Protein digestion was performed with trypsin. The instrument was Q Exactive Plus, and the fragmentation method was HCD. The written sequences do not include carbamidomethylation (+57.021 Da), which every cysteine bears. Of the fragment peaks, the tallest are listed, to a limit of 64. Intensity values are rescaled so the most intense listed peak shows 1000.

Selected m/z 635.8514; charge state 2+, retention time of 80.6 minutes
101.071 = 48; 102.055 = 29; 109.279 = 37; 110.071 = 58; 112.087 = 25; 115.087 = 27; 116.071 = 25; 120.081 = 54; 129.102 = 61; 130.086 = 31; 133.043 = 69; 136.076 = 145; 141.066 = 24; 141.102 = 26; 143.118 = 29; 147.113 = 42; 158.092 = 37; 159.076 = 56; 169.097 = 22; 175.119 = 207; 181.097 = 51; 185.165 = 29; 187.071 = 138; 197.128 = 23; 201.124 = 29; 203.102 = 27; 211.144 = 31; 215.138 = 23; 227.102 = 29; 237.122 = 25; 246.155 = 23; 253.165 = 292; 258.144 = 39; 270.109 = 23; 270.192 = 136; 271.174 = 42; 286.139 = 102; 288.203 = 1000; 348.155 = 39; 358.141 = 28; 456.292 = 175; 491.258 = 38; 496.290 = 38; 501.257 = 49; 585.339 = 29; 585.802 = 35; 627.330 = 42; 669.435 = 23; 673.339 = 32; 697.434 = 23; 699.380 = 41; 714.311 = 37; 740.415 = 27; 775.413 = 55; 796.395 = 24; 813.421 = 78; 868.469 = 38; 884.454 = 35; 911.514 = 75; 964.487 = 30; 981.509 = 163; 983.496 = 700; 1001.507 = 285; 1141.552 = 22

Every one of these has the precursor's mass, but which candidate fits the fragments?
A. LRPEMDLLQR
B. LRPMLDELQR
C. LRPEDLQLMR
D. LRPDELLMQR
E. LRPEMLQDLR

Candidate E: LRPEMLQDLR. Match counts for b and y ions: 7 for A, 4 for B, 6 for C, 4 for D and 11 for E.

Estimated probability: 99%
Peak identities:
- 288.203: y2+
- 983.496: b8+
- 253.165: b2-NH3+
- 1001.507: y8+
- 175.119: y1+
- 270.192: b2+
- 775.413: y6+
- 501.257: y8++
- 101.071: Imm-Q
- 271.174: y2-NH3+
- 627.330: b5+
- 496.290: b4+
- 868.469: b7+
- 158.092: y1-NH3+
- 714.311: internal PEMLQD
- 102.055: Imm-E
- 227.102: internal PE
- 358.141: internal PEM
- 740.415: b6+
- 112.087: Imm-R-NH3
Probably co-isolated: GEVITTYCPANNEPIAR [z=3] - b2+ 187.071, y2+ 246.155, b3+ 286.139, y4+ 456.292, y5+ 585.339, y6+ 699.380, y7+ 813.421, y8+ 884.454, y9+ 981.509